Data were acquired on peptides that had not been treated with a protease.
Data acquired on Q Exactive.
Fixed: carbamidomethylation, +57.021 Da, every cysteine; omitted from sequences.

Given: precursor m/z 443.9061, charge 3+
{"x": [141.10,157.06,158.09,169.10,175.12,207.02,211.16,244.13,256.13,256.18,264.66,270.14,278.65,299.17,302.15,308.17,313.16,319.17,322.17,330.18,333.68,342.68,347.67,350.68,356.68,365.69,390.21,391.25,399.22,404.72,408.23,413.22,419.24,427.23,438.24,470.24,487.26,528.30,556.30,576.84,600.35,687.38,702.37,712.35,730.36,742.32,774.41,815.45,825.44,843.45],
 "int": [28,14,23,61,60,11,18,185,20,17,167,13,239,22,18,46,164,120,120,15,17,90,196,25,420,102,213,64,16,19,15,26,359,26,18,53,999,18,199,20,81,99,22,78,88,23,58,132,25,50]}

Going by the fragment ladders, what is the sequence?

A precursor at m/z 443.9061 with charge 3+ means a neutral mass of 1328.696 Da.

y ladder (C-terminus first), start = water + proton (19.018):
y1 175.12: +156.10 = R
y3 319.17: +144.05 = a gap consistent with G + S
y4 390.21: +71.04 = A
y5 487.26: +97.05 = P
y6 600.35: +113.09 = L/I
y7 687.38: +87.03 = S
y8 774.41: +87.03 = S
Going from the last y ion to the whole peptide (MH+): 555.29 = a stretch that the mass alone does not identify

In the b series, reading runs from the N-terminus and begins at a proton (1.007):
b2 256.18: +255.17 = a gap consistent with R + V
b3 419.24: +163.06 = Y
b4 556.30: +137.06 = H
b6 730.36: +174.06 = a gap consistent with S + S
b7 843.45: +113.09 = L/I

Partial sequence: [255.17]YHSSLPA[144.05]R. L is written for L/I.

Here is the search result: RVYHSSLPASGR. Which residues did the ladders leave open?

The gap of 255.17 is RV, calculated 255.170.
The gap of 144.05 is SG, calculated 144.053.
Calculated mass 1328.695 Da; observed 1328.696 Da.

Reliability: confident, 99%
Interpreted peaks: 141.10 (internal-PA-28); 158.09 (y1-17); 169.10 (internal-PA); 175.12 (y1); 244.13 (y5(2+)); 256.13 (internal-PAS); 256.18 (b2); 278.65 (b4(2+)); 302.15 (y3-17); 313.16 (b5-18(2+)); 319.17 (y3); 322.17 (b5(2+)); 356.68 (b6-18(2+)); 365.69 (b6(2+)); 390.21 (y4); 391.25 (a3); 413.22 (b7-18(2+)); 419.24 (b3); 470.24 (y5-17); 487.26 (y5); 528.30 (a4); 556.30 (b4); 600.35 (y6); 687.38 (y7); 702.37 (a6); 712.35 (b6-18); 730.36 (b6); 774.41 (y8); 815.45 (a7); 825.44 (b7-18); 843.45 (b7)